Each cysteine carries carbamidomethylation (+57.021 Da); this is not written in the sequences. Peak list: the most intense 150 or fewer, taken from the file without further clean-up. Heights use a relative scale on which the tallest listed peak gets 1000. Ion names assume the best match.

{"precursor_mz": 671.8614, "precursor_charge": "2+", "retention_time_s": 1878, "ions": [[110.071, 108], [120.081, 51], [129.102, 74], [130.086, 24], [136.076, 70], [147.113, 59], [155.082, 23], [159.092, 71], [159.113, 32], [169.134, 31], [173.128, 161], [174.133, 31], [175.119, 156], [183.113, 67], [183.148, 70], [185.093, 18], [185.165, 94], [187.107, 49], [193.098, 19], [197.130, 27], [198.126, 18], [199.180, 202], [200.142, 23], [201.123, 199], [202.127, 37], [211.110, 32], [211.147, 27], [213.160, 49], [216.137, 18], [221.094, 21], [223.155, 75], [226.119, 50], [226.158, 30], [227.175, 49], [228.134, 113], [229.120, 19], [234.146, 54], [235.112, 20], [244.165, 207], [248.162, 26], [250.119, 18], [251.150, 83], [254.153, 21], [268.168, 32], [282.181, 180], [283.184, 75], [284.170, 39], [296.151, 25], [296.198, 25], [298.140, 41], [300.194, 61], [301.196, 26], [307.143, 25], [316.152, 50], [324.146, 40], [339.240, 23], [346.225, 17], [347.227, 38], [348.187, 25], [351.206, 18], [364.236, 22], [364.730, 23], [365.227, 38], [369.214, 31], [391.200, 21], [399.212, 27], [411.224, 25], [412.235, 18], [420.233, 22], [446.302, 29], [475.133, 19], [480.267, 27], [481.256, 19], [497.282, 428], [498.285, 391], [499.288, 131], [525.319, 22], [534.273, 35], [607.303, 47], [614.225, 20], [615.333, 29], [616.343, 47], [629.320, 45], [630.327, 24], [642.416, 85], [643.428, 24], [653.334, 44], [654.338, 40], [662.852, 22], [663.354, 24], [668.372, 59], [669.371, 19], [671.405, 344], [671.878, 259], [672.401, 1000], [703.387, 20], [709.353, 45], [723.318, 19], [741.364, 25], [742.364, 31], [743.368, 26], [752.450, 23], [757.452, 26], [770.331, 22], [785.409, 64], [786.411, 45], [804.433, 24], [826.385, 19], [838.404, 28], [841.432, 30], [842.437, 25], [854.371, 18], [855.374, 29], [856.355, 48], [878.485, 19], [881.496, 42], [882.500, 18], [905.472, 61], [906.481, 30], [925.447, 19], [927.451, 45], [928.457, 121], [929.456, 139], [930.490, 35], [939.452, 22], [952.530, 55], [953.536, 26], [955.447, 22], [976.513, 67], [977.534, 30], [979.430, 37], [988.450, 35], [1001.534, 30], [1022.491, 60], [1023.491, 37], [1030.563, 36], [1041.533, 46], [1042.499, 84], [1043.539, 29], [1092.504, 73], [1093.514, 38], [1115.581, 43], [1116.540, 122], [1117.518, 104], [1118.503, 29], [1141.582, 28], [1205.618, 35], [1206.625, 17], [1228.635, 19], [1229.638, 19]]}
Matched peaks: [(147.113, "y1 +K"), (284.170, "y2 +H"), (412.235, "y3 +Q"), (525.319, "y4 +L"), (752.450, "y6 +NL"), (881.496, "y7 +E"), (952.530, "y8 +A"), (1115.581, "y9 +Y"), (228.134, "b2 +LN"), (391.200, "b3 +Y"), (129.102, "y1-H2O"), (130.086, "y1-NH3"), (211.110, "b2-NH3"), (1041.533, "b9-H2O"), (200.142, "a2"), (662.852, "precursor-H2O^2+"), (663.354, "precursor-NH3^2+"), (110.071, "imm(H)"), (136.076, "imm(Y)"), (882.500, "y7 iso1"), (953.536, "y8 iso1")]
Top hit: LNYAENLLQHK
Assignment confidence: 0.90
PTMs: none; Elemental formula: C60H95N17O18; Calculated monoisotopic mass: 1341.7041 Da; Precursor error: +3.1 ppm; Intensity explained: 10%; Source protein: Acetoacetyl-CoA synthetase (AACS, A0A3Q1MCE5); Organism: Bos taurus; Precursor neutral mass: 1341.708 Da; Residues whose order the peaks leave open: L1-N2, N6-L7
Probably mixed in: VGPLATTSPVLCK (2+), giving b3 254.153, y2 307.143, y6 703.387, y7 804.433, y9 976.513

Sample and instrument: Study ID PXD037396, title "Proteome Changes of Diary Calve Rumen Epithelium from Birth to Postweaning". Organism of origin: Bos taurus. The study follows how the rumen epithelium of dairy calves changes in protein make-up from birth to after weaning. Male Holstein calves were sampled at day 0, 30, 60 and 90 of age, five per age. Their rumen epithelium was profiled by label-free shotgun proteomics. Experimental condition: strain: Holstein; material: rumen epithelium. The digesting enzyme was trypsin. Tandem mass spectra were obtained on Q Exactive HF by means of HCD fragmentation.